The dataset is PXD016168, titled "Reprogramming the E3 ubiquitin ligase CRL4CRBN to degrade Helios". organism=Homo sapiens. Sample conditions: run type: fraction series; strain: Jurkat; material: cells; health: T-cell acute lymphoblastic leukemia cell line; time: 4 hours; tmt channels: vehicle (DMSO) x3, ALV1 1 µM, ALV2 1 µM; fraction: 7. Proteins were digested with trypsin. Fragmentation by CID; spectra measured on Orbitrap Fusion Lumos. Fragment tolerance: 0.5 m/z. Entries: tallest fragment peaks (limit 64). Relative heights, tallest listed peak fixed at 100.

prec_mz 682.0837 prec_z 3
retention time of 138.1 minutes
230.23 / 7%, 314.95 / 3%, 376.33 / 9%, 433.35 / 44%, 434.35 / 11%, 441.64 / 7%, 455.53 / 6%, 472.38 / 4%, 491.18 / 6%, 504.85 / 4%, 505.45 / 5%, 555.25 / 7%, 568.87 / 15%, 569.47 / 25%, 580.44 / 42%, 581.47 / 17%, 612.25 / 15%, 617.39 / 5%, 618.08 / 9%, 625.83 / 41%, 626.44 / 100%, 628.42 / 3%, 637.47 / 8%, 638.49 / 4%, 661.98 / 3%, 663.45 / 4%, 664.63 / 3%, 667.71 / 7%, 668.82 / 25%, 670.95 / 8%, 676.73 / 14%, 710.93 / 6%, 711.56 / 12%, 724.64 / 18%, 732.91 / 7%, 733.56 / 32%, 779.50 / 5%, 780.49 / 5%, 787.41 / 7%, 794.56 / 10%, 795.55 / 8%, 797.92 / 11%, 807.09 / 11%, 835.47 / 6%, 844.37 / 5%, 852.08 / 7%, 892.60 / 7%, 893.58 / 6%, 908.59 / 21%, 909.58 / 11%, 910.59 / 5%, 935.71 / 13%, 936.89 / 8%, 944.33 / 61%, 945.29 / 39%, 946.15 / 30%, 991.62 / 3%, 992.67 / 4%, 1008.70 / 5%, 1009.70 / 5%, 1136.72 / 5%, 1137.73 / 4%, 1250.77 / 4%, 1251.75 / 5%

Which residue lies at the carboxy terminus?
Lysine (K).

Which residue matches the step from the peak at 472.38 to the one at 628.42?
Observed 156.04, residue mass 156.10, matched to arginine (R).

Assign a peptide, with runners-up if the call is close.
[TMT6plex]-LERPAIVQNITFGK[TMT6plex]
Conf.: 99%

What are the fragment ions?
y(1) +K[TMT6plex] 376.33
y(2) +G 433.35
y(3) +F 580.44
y(5) +IT 794.56
y(6) +N 908.59
b(2) +[TMT6plex]-LE 472.38
b(3) +R 628.42
b(7) 1008.70
b(7)²⁺ 504.85
b(8) +Q 1136.72
b(9) +N 1250.77
b(9)²⁺ 625.83
b(11)²⁺ +IT 732.91
y(4)-H2O 663.45
b(5)-NH3 779.50
b(6)-NH3 892.60
b(7)-NH3 991.62
b(12)-H2O²⁺ or b(12)-NH3²⁺ 797.92
y(2) M+1 434.35
y(3) M+1 581.47
b(8) M+1 1137.73

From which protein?
Muskelin (MKLN1, Q9UL63), residues 62 to 75.

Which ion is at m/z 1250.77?
The peak at m/z 1250.77 is the ion b(9), which here means the first 9 residues (LERPAIVQN), charge 1+.